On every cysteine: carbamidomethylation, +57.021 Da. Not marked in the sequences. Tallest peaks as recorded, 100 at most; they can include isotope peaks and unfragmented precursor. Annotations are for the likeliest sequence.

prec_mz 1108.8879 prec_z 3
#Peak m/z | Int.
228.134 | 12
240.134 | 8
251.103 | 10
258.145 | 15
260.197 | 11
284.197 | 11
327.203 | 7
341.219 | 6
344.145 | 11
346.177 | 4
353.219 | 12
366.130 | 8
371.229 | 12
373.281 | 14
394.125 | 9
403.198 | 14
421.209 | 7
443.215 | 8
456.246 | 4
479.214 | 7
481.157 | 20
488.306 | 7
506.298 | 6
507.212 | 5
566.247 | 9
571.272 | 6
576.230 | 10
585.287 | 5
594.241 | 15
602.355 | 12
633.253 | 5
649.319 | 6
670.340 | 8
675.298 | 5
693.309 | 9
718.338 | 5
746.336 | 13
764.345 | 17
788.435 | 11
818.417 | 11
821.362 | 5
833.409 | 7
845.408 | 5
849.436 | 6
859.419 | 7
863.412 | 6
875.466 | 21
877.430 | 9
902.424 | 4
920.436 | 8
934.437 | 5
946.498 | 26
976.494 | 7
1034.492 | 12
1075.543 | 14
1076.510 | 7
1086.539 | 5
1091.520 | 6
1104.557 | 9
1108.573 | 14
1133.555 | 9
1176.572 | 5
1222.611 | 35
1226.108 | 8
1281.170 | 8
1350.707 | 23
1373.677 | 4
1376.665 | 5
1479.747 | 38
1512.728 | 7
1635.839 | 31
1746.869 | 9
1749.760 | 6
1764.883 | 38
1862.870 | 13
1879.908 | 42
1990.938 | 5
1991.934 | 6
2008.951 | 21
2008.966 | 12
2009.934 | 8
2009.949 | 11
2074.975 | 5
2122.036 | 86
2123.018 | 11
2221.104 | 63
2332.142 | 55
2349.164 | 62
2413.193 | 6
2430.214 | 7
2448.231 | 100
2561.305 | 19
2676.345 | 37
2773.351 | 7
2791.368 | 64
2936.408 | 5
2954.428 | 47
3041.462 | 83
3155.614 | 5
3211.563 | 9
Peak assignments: 260.197 -> y2 +LK; 373.281 -> y3 +L; 488.306 -> y4 +D; 602.355 -> y5 +N; 788.435 -> y6 +W; 875.466 -> y7 +S; 946.498 -> y8 +A; 1075.543 -> y9 +E; 1222.611 -> y10 +F; 1350.707 -> y11 +K; 1479.747 -> y12 +E; 1635.839 -> y14 +GV; 818.417 -> y14^2+; 1764.883 -> y15 +E; 1879.908 -> y16 +D; 2008.951 -> y17 +E; 2122.036 -> y18 +L; 2221.104 -> y19 +V; 2349.164 -> y20 +Q; 2448.231 -> y21 +V; 2561.305 -> y22 +I; 1281.170 -> y22^2+; 2676.345 -> y23 +D; 2791.368 -> y24 +D; 2954.428 -> y25 +Y; 3041.462 -> y26 +S; 3211.563 -> y28 +GI; 284.197 -> b3 +LGI; 371.229 -> b4 +S; 649.319 -> b6 +YD; 764.345 -> b7 +D; 877.430 -> b8 +I; 976.494 -> b9 +V; 1104.557 -> b10 +Q; 1862.870 -> y16-17; 1990.938 -> y17-18; 2332.142 -> y20-17; 2430.214 -> y21-18; 2773.351 -> y24-18; 2936.408 -> y25-18; 1512.728 -> y26-17^2+; 353.219 -> b4-18; 746.336 -> b7-18; 859.419 -> b8-18; 1086.539 -> b10-18; 849.436 -> a8; 228.134 -> internal-VQ; 240.134 -> internal-EK-18; 251.103 -> internal-SY; 258.145 -> internal-EK; 327.203 -> internal-VQV; 341.219 -> internal-IVQ; 344.145 -> internal-DDI; 366.130 -> internal-SYD; 394.125 -> internal-YDD; 421.209 -> internal-GISY; 443.215 -> internal-DDIV; 456.246 -> internal-DIVQ; 479.214 -> internal-ISYD; 481.157 -> internal-SYDD; 507.212 -> internal-YDDI; 1991.934 -> y17-18 iso1; 2009.949 -> y17 iso1
First choice: LGISYDDIVQVLEDEGVEKFEASWNDLLK (very high)
Formula: C150H230N34O51
Calculated mass: 3323.6449 Da
Precursor error: -0.9 ppm
Share of listed intensity explained: 82%
Bonds covered: 25 of 28
Order taken from the database: G2-I3, G16-V17, L28-K29

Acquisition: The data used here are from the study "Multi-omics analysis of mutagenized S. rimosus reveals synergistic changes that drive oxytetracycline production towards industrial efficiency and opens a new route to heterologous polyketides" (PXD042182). The sample analysed here came from Streptomyces rimosus subsp. rimosus. Enzyme: trypsin. The measurements were made on Q Exactive HF. Fragment peaks have been charge-reduced to 1+ wherever their charge could be determined.